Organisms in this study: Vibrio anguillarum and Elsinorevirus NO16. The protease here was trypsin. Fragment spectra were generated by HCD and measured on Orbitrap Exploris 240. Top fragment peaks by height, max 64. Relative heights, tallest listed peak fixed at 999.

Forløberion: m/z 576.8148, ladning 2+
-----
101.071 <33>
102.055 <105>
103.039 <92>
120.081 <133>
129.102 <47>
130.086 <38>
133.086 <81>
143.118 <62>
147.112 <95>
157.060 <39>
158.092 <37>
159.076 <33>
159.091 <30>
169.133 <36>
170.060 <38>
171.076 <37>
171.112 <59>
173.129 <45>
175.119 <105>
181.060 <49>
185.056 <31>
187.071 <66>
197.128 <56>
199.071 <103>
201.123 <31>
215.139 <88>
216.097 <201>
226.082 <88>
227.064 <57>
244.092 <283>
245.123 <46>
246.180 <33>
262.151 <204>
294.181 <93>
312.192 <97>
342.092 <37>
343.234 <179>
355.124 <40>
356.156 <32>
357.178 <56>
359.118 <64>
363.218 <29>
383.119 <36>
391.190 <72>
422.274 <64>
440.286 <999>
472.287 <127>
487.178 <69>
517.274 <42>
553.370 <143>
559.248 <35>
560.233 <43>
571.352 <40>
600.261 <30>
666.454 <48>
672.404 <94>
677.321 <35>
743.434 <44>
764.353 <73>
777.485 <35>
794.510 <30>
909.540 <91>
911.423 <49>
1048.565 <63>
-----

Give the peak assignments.
147.112 y1; 246.180 y2; 343.234 y3; 440.286 y4; 553.370 y5; 666.454 y6; 794.510 y7; 909.540 y8; 244.092 b2; 359.118 b3; 487.178 b4; 600.261 b5; 129.102 y1-H2O; 130.086 y1-NH3; 422.274 y4-H2O; 777.485 y7-NH3; 226.082 b2-H2O; 227.064 b2-NH3; 342.092 b3-NH3; 216.097 a2; 169.133 int. PV-CO; 197.128 int. PV; 294.181 int. PPV; 357.178 int. DQI; 101.071 imm(Q); 102.055 imm(E)

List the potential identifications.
{"NEDQILPPVK": "99%"}